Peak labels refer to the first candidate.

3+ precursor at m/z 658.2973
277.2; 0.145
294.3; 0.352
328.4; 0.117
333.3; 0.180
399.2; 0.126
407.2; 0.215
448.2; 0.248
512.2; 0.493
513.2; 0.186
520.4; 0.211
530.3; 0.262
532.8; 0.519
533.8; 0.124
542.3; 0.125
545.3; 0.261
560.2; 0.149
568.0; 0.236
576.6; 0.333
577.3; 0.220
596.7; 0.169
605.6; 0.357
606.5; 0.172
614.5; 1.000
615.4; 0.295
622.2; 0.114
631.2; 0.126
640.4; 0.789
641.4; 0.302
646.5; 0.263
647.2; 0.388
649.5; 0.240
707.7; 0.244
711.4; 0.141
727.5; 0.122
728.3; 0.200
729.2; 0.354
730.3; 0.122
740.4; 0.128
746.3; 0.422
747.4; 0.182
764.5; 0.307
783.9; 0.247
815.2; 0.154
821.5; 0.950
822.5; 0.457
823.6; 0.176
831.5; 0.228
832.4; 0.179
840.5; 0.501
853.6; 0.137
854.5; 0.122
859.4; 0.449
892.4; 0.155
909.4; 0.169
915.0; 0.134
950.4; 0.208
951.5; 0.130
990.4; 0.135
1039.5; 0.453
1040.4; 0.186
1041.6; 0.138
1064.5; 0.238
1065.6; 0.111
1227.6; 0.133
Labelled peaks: y2 at 294.3; y3 at 407.2; y4 at 520.4; y5 at 649.5; y7 at 821.5; y8 at 950.4; y9 at 1064.5; y9²⁺ at 532.8; y10 at 1227.6; y10²⁺ at 614.5; y12²⁺ at 707.7; y14²⁺ at 815.2; b5 at 560.2; b6 at 647.2; b7 at 746.3; b8 at 909.4; b9²⁺ at 512.2; b10²⁺ at 576.6; b13²⁺ at 727.5; b14²⁺ at 783.9; b15²⁺ at 840.5; y2-NH3 at 277.2; b5-H2O at 542.3; b7-H2O at 728.3; b15-H2O²⁺ at 831.5; y6 or y13²⁺ at 764.5; b7 isotope at 747.4; y7 isotope at 822.5; y8 isotope at 951.5; y9 isotope at 1065.6
Proposed peptide: DNDTNSVYNEGDELIFK
How sure: high, 99%
Could also be: n/a
Mods: none
Chemical formula: C84H125N21O34
Calculated mass: 1971.8698 Da
Cleavages seen: 11 of 16
Order taken from the database: D1-D3, T4-N5, G11-D12, F16-K17

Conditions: Species listed for the study: Bathymodiolus thermophilus and Bathymodiolus azoricus. The protein sample was treated with trypsin for digestion. Low-resolution MS/MS; allow 0.5 m/z on fragment masses.